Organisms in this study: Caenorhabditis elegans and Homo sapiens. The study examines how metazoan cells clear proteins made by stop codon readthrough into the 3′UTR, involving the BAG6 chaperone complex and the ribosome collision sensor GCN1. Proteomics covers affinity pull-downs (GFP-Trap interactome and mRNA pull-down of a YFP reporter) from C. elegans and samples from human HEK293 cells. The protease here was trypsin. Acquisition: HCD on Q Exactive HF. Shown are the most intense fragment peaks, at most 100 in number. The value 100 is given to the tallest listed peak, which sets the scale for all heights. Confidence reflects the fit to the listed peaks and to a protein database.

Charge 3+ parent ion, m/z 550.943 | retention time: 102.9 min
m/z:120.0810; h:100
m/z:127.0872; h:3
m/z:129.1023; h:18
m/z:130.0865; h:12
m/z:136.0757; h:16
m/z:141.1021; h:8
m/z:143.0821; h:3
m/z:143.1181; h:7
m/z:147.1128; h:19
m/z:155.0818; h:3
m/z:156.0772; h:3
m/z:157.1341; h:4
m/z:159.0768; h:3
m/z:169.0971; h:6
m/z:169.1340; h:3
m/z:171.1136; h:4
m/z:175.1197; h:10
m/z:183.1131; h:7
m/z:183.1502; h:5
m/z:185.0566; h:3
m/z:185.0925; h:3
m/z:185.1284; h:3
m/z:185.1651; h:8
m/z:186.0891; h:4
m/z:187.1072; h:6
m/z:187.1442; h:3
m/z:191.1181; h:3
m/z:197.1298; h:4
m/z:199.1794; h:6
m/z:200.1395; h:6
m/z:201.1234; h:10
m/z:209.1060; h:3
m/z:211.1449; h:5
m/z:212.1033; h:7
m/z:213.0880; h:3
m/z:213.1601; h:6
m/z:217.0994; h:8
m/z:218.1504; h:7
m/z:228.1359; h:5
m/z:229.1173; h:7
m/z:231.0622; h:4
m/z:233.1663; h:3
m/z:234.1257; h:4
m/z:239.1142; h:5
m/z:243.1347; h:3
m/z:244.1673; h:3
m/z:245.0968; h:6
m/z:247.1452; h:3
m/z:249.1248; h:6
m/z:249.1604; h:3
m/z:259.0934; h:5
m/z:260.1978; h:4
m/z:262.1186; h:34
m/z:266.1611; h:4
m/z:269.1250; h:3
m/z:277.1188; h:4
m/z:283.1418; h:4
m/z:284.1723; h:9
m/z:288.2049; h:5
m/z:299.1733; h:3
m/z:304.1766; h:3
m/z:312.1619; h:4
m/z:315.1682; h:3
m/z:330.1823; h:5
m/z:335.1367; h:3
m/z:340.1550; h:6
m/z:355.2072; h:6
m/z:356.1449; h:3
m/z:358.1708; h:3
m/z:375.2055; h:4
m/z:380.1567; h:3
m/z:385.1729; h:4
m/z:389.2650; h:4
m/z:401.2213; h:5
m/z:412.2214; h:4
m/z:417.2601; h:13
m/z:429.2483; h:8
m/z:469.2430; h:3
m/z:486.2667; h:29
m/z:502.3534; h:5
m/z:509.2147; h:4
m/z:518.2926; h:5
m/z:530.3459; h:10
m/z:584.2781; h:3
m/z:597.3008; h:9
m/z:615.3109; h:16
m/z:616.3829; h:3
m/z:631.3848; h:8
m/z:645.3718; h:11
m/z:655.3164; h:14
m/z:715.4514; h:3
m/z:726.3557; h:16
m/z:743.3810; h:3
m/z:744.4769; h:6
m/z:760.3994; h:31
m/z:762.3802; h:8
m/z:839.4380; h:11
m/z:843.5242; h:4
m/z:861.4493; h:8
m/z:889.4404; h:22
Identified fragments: y1 (147.1128), y2 (218.1504), y4 (429.2483), y5 (486.2667), y6 (615.3109), y7 (762.3802), b2 (304.1766), b3 (417.2601), b4 (530.3459), b5 (645.3718), b6 (760.3994), b7 (889.4404), y1-18 (129.1023), y1-17 (130.0865), y2-18 (200.1395), y2-17 (201.1234), y3-17 (315.1682), y4-17 (412.2214), y5-17 (469.2430), y6-18 (597.3008), a3 (389.2650), a4 (502.3534), a7 (861.4493), GP-28 internal (127.0872), GP internal (155.0818), NA internal (186.0891), PN internal (212.1033), ID internal (229.1173), DD internal (231.0622), EF-28 internal (249.1248), GPN internal (269.1250), EF internal (277.1188), PNA internal (283.1418), imm F (120.0810)
Proposed peptide: RFLIDDEFEGPNAK
How sure: almost certain, 99%
PTMs: none; Formula: C74H111N19O24; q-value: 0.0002; Precursor neutral mass: 1649.807 Da; Stretches of unproven order: R1-F2, P11-N12